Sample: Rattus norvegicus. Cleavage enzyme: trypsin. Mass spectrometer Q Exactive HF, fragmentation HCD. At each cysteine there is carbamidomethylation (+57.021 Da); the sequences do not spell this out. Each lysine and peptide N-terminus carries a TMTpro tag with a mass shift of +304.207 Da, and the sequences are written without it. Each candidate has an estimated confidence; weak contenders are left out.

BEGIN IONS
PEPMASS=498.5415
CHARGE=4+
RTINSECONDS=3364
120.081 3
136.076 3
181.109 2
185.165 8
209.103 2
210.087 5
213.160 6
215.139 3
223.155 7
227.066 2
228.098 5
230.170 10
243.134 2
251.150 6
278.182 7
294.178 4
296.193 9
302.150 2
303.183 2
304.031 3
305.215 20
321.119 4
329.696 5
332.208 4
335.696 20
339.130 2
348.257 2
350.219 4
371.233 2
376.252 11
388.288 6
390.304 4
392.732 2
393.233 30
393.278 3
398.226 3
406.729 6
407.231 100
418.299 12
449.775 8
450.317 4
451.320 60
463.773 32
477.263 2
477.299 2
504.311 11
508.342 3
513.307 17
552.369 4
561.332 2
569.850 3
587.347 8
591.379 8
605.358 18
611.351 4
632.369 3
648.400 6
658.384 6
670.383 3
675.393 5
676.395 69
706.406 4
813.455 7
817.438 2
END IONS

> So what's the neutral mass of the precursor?
In daltons, 1990.137, from (m/z − 1.00728) × 4.

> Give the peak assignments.
b(5)++	407.23
b(4)	676.40
y(1)	451.32
b(6)++	463.77
whole tag	305.22
b(3)	605.36
b(7)++	513.31
b(1)	376.25
b(2)	504.31
y(3)-H2O++	296.19
int(IV-CO)	185.17
y(3)-H2O	591.38
b(3)-H2O	587.35
int(HI-CO)	223.16
b(5)	813.46
y(9)++	658.38
a(4)	648.40
int(IV)	213.16
int(HI)	251.15
y(4)-H2O	706.41
y(2)	552.37
int(HIV)	350.22
int(LE-CO)	215.14
b(5)-H2O++	398.23
b(8)++	569.85
int(AH-CO)	181.11
b(8)-NH3++	561.33
int(AH)	209.10
a(1)	348.26
int(LE)	243.13

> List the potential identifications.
{"AQTAHIVLEDGTK": "confident"}

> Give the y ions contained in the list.
y1, y2 and y9.

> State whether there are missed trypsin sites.
No, none.

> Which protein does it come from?
Carbamoyl-phosphate synthase [ammonia], mitochondrial (Cps1, P07756), residues 43 to 55.

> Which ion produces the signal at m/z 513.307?
Peak m/z 513.307 -> b(7)++: the first 7 residues (AQTAHIV), charge 2+.